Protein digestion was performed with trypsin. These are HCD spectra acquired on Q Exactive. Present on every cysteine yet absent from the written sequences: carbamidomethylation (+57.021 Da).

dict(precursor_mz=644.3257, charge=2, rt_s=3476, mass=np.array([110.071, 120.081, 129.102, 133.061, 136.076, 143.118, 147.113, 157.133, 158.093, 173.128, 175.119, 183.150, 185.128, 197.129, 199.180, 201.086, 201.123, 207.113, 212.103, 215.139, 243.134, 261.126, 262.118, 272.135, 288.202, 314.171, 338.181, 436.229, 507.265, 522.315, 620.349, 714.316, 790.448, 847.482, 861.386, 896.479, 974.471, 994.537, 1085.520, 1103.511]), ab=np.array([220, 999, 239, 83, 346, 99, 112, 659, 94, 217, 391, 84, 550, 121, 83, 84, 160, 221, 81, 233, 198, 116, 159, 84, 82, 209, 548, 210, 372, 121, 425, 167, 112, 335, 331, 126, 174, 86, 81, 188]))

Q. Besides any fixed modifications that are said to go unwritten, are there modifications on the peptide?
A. Modifications to report: none.

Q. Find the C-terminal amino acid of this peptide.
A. R, arginine.

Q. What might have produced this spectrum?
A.
#1 ALELFNFDYR (confidence 99%)

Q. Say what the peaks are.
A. 120.081 imm. F; 157.133 a2; 185.128 b2; 338.181 y2; 175.119 y1; 136.076 imm. Y; 861.386 y6; 215.139 int(LE-CO); 314.171 b3; 243.134 int(LE); 1103.511 y8; 974.471 y7; 714.316 y5; 262.118 int(FN); 158.093 y1-NH3

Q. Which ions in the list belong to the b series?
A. b2 and b3.

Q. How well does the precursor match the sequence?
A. theoretical_mz=644.3220; error=+5.7 ppm.

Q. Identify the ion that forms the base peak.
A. The ion observed at m/z 120.081 is imm. F. It represents the immonium ion of phenylalanine.